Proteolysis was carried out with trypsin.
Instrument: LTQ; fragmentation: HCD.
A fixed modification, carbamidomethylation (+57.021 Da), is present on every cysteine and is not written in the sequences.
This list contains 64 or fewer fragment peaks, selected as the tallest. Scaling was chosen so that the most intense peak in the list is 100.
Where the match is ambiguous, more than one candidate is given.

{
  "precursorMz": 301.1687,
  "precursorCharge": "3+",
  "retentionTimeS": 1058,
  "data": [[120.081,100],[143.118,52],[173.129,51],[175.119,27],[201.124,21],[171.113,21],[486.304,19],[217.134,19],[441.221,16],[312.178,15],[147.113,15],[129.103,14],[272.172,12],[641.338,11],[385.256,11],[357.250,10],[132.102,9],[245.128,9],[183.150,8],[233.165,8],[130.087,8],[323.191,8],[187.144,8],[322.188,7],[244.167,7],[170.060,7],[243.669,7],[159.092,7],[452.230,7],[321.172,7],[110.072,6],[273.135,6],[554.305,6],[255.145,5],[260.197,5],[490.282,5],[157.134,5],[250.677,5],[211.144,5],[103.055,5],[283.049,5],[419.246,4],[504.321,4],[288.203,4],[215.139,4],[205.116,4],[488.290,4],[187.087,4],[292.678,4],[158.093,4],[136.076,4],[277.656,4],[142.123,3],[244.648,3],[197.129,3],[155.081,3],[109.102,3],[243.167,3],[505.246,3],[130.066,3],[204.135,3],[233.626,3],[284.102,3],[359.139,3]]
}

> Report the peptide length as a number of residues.
7 residues.

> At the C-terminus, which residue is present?
R, that is, arginine.

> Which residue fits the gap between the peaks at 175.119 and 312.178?
The gap is 137.059, which matches histidine (H), residue mass 137.059.

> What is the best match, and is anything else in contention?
{"FISLEHR": 0.99}

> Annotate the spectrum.
ion	m/z
F immonium	120.081
y_1	175.119
y_3	441.221
y_2	312.178
y_5	641.338
a_2	233.165
y_5^2+	321.172
H immonium	110.072
y_4	554.305
y_1-NH3	158.093
y_4^2+	277.656

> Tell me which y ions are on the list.
y1, y2, y3, y4 and y5.

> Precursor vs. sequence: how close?
Compared with the calculated m/z (301.1679), the error amounts to +2.8 ppm.